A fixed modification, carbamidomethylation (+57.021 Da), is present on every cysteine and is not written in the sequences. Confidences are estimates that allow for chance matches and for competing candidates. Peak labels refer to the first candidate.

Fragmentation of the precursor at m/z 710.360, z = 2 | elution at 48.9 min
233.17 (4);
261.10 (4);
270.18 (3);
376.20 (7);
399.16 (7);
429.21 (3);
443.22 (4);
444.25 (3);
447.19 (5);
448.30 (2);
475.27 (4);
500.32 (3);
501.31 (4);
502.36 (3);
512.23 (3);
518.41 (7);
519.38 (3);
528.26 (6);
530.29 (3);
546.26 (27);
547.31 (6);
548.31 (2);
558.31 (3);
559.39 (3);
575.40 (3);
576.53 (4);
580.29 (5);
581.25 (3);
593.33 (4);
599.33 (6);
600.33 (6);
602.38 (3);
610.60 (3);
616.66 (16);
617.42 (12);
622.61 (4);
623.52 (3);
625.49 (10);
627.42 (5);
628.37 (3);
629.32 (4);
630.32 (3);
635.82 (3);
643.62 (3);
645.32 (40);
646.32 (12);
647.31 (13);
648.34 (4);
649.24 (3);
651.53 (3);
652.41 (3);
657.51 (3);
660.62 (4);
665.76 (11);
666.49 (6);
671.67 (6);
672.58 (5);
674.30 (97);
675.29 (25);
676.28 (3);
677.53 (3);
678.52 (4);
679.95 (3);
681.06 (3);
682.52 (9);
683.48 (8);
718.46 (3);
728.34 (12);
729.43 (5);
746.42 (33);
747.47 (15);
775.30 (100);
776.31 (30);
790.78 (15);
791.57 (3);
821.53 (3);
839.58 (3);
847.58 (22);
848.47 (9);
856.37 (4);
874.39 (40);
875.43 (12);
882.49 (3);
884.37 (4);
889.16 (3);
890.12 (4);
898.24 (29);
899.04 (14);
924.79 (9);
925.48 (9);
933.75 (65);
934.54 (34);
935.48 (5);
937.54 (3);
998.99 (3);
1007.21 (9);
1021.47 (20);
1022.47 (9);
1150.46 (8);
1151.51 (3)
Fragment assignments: 270.18 (b3+); 399.16 (b4+); 528.26 (b5-H2O+); 546.26 (b5+); 547.31 (b5+ iso1); 625.49 (y11++); 627.42 (b6-H2O+); 645.32 (b6+); 646.32 (b6+ iso1); 665.76 (y12-H2O++); 674.30 (y6+); 675.29 (y6+ iso1); 728.34 (b7-H2O+); 729.43 (b7-H2O+ iso1); 746.42 (b7+); 747.47 (b7+ iso1); 775.30 (y7+); 776.31 (y7+ iso1); 856.37 (y8-H2O+); 874.39 (y8+); 875.43 (y8+ iso1); 1021.47 (y9+); 1022.47 (y9+ iso1); 1150.46 (y10+); 1151.51 (y10+ iso1)
First choice: AVVEFVTPEDASR, very strong
Mods: none
Theoretical neutral mass: 1418.7042 Da
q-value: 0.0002
Protein match: HNRNPA (TCDM_06782, V5AVW1)
Neutral mass: 1418.705 Da
Stretches of unproven order: A1-V2, P8-R13

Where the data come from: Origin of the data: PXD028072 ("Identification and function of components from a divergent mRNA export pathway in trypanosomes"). Sample organism: Trypanosoma cruzi Dm28c. Experimental condition: strain: Dm28c; genotype: wild type. Digest: trypsin. Acquisition was done on LTQ Orbitrap XL ETD. MS2 resolution: low (0.5 m/z tolerance).